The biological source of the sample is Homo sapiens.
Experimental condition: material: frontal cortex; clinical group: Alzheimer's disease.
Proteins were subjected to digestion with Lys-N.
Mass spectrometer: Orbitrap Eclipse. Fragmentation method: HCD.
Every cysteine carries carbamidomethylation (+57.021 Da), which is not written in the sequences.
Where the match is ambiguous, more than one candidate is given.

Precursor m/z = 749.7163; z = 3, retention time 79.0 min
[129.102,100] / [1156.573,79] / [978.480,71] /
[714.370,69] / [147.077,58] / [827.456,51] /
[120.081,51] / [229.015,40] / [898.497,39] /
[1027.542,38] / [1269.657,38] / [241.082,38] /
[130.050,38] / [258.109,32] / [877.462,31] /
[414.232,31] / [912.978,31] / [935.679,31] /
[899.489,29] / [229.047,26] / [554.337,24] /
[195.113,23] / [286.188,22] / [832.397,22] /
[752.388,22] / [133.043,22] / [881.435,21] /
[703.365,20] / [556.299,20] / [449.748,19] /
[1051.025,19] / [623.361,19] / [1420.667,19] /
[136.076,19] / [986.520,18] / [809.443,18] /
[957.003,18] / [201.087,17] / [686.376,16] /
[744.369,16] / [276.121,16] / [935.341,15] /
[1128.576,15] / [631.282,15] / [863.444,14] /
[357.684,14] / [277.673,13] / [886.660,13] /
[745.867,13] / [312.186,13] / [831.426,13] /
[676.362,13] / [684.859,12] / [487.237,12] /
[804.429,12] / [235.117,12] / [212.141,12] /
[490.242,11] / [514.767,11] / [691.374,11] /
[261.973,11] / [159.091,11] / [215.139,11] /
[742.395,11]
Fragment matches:
- b10, 1156.573
- y8, 978.480
- b6, 714.370
- y1, 147.077
- b7, 827.456
- immonium F, 120.081
- b8, 898.497
- b9, 1027.542
- b11, 1269.657
- y1-NH3, 130.050
- y2-H2O, 258.109
- b15++, 877.462
- b7++, 414.232
- b16++, 912.978
- b5, 554.337
- b13++, 752.388
- immonium C(cam), 133.043
- y7, 881.435
- internal PHIHAF, 703.365
- internal PHIHA, 556.299
- b8++, 449.748
- b18++, 1051.025
- y12, 1420.667
- b17++, 986.520
- b7-H2O, 809.443
- internal AE, 201.087
- a6, 686.376
- y6, 744.369
- y2, 276.121
- a10, 1128.576
- y5, 631.282
- b6++, 357.684
- b5++, 277.673
- internal PH, 235.117
Proposed sequence: RLVNACLAEELPHIHAFEQ, probability 99%
PTMs: only the fixed ones
Theoretical neutral mass: 2246.1266 Da
From protein: BolA-like protein 2 (BOLA2, Q9H3K6)
Protein's organism: Homo sapiens
Observed mass: 2246.127 Da